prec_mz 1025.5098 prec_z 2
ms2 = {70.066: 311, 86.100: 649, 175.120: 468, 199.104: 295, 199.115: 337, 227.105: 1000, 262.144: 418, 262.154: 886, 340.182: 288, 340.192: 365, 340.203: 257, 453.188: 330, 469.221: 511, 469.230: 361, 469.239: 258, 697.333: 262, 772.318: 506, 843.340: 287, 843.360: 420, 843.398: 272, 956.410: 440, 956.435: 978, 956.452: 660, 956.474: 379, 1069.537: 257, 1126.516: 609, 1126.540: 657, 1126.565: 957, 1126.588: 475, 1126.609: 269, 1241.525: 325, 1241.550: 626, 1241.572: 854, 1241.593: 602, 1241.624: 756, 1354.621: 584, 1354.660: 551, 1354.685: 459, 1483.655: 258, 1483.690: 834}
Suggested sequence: LNPELELDGILATMYDSR
Conf.: 99%
Could also be: n/a
Elemental formula: C89H144N22O31S
Monoisotopic mass: 2049.0089 Da
Precursor error: -1.9 ppm
From protein: ParA family protein (D3105_06820, A0A2U8NUT9)
Organism: Streptomyces globisporus
Neutral mass: 2049.005 Da
Residues the ladder does not order: L1-L5, T13-D16
Peak annotations: 175.120: y1+; 262.154: y2+; 772.318: y6+; 843.360: y7+; 956.452: y8+; 1069.537: y9+; 1126.565: y10+; 1241.593: y11+; 1354.660: y12+; 1483.690: y13+; 469.230: int. PELE; 70.066: imm P

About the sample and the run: Source species: Streptomyces globisporus. Conditions of this sample: material: mycelium; setting: rhizosphere isolate of wild medicinal plants; medium: ISP-4 broth; time: 3 days growth; extract: intracellular proteins, tryptic digest. For digestion, trypsin was used. The spectra were recorded on TripleTOF 5600.